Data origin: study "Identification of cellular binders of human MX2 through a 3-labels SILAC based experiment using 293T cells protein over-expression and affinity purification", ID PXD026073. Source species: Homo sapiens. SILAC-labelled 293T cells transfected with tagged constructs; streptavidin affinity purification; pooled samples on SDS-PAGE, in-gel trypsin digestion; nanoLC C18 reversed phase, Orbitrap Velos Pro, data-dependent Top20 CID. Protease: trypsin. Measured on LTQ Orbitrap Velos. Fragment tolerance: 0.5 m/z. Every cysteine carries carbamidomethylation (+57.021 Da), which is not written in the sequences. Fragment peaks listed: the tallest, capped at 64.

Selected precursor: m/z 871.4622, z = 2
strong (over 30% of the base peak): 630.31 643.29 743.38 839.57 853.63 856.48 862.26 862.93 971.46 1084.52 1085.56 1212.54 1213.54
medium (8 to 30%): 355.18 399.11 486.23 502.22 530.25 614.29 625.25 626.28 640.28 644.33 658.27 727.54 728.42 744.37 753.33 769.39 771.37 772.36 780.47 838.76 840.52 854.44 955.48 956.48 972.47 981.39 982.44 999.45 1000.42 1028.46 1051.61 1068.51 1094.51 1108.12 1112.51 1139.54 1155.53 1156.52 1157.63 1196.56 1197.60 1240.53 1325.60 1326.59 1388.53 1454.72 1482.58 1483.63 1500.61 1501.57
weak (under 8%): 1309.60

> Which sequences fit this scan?
WTELGALDILQM[Oxidation]LGR[Label:13C(6)15N(4)]
Match confidence: very strong, 99%
Alternatives: nothing close

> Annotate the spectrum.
{"y3": 355.18, "b3-H2O": 399.11, "y8++": 486.23, "y4": 502.22, "b4": 530.25, "y5": 630.31, "b6-H2O": 640.28, "b6": 658.27, "y6": 743.38, "y6 iso1": 744.37, "b7-H2O": 753.33, "b7": 771.37, "b7 iso1": 772.36, "y7": 856.48, "prec-H2O++": 862.26, "y8": 971.46, "y8 iso1": 972.47, "b9-H2O": 981.39, "b9": 999.45, "b9 iso1": 1000.42, "y9": 1084.52, "y9 iso1": 1085.56, "b10-H2O": 1094.51, "b10": 1112.51, "y10": 1155.53, "y10 iso1": 1156.52, "y11": 1212.54, "y11 iso1": 1213.54, "b11": 1240.53, "y12": 1325.60, "y12 iso1": 1326.59, "y13": 1454.72, "b13": 1500.61, "b13 iso1": 1501.57}

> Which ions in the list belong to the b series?
b4, b6, b7, b9, b10, b11 and b13.

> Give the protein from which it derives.
U5 small nuclear ribonucleoprotein 200 kDa helicase (SNRNP200, O75643), residues 841 to 855.

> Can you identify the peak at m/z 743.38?
m/z: 743.38 | Ion: y6 | Description: the last 6 residues (LQMLGR), charge 1+

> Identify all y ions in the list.
y3, y4, y5, y6, y7, y8, y9, y10, y11, y12 and y13.